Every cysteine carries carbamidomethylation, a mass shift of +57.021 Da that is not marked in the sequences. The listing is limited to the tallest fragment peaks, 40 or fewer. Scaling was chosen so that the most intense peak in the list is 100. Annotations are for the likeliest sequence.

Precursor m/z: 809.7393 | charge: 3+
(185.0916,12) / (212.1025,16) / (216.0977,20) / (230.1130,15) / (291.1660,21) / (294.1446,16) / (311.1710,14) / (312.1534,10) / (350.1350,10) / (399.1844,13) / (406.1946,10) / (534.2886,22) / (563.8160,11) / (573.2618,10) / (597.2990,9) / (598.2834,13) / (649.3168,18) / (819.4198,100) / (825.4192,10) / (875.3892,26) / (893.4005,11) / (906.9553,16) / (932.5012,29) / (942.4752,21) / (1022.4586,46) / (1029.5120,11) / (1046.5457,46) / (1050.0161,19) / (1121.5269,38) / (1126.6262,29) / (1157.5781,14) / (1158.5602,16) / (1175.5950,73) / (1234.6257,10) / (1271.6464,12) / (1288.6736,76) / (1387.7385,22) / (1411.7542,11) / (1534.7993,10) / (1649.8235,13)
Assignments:
m/z 291.1660: y3
m/z 406.1946: y4
m/z 534.2886: y5
m/z 649.3168: y6
m/z 819.4198: y8
m/z 932.5012: y9
m/z 1046.5457: y10
m/z 1175.5950: y11
m/z 1288.6736: y12
m/z 1387.7385: y13
m/z 1534.7993: y14
m/z 1649.8235: y15
m/z 825.4192: y15 2+
m/z 906.9553: y16 2+
m/z 942.4752: y17 2+
m/z 1050.0161: y19 2+
m/z 230.1130: b2
m/z 893.4005: b8
m/z 1029.5120: y10-NH3
m/z 1157.5781: y11-H2O
m/z 1158.5602: y11-NH3
m/z 1271.6464: y12-NH3
m/z 212.1025: b2-H2O
m/z 311.1710: b3-H2O
m/z 312.1534: b3-NH3
m/z 399.1844: b4-NH3
m/z 597.2990: b6-H2O
m/z 598.2834: b6-NH3
m/z 875.3892: b8-H2O
m/z 1022.4586: b9-H2O
m/z 1121.5269: b10-H2O
m/z 216.0977: SQ internal
m/z 350.1350: AYD internal
Interpretation: QTVSQAYDFVIENIGLDKDSGK 0.99
Mods: none
Chemical formula: C106H167N27O38
Precursor mass error: -0.2 ppm
Explained intensity: 89%
Backbone bonds with an ion: 16 of 21
Protein: mRNA 3'-end-processing protein RNA14 (SMACR_08606, A0A8S8ZT32)
Taxon: Sordaria macrospora
Neutral mass: 2426.196 Da

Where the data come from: Sample species: Sordaria macrospora. Proteogenomics study refining the genome annotation of the model fungus Sordaria macrospora by combining database searches, six-frame translation and de novo peptide sequencing. Wild-type mycelium was grown in different media (BMM, CM, SWG) and for different times (2 to 7 days) to cover developmental and physiological states, including detection of A-to-I RNA editing events. Recorded for this sample: strain: R19027 (wild type); genotype: wild type; genome: PRJNA391581; material: mycelium; time: 7 days; medium: BMM liquid medium; method: trypsin digestion, pH 8. Protease used: trypsin.